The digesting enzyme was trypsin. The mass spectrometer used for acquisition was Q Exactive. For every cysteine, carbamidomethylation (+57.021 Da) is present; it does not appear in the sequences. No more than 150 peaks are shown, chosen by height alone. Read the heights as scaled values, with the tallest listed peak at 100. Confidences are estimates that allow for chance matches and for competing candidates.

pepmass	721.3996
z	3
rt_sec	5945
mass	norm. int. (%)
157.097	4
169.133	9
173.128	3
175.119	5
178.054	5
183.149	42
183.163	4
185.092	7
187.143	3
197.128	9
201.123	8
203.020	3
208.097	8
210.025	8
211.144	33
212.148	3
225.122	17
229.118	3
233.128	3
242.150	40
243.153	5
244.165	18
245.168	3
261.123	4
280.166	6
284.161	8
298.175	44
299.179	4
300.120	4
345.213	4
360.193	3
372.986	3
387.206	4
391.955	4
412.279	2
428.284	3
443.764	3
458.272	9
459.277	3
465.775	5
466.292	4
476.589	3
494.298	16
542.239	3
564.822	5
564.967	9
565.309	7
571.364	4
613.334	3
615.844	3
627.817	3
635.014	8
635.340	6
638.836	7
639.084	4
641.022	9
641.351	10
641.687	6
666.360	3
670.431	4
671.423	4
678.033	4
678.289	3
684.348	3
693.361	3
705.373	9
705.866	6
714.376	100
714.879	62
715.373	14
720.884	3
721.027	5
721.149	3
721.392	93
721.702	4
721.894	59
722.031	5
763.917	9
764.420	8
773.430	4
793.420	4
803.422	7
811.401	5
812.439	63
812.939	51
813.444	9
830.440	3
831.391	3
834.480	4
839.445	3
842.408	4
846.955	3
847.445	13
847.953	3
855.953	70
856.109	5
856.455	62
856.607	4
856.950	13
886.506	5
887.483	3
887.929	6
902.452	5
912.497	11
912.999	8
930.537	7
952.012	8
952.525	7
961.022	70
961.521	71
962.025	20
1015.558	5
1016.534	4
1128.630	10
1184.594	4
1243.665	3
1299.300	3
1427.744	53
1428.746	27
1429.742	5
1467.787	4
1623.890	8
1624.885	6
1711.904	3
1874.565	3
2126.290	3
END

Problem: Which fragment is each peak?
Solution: 714.376: y13++; 961.521: y18++ iso1; 961.022: y18++; 855.953: y16++; 812.439: y15++; 714.879: y13++ iso1; 856.455: y16++ iso1; 1427.744: y13; 812.939: y15++ iso1; 298.175: int PLS; 183.149: int PL-CO; 242.150: b2; 211.144: int PL; 1428.746: y13 iso1; 962.025: y18++ iso2; 244.165: y2; 225.122: b2-NH3; 494.298: int PLSPV; 856.950: y16++ iso2; 847.445: y16-NH3++; 912.497: y17++; 1128.630: y10; 641.351: y18+++ iso1; 169.133: int PV-CO; 813.444: y15++ iso2; 705.373: y13-H2O++; 641.022: y18+++; 197.128: int PV; 763.917: y14++; 912.999: y17++ iso1; 952.012: y18-H2O++; 284.161: int SPV; 764.420: y14++ iso1; 201.123: int LS; 185.092: int SP; 280.166: int PLS-H2O; 705.866: y13-NH3++; 641.687: y18+++ iso2; 886.506: y8; 564.822: y10++; 1429.742: y13 iso2; 1015.558: y9; 243.153: b2 iso1; 345.213: y3; 773.430: y7; 299.179: int PLS iso1; 1016.534: b10-H2O; 300.120: int PSD; 157.097: int SP-CO; 1243.665: y11; 847.953: y16-NH3++ iso1; 846.955: y16-H2O++; 229.118: int DI; 173.128: int LS-CO; 245.168: y2 iso1; 443.764: y8++; 613.334: y11-H2O++; 212.148: int PL iso1

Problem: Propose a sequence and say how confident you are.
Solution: LQPLSPVPSDIEISRGQTPK, probability 99%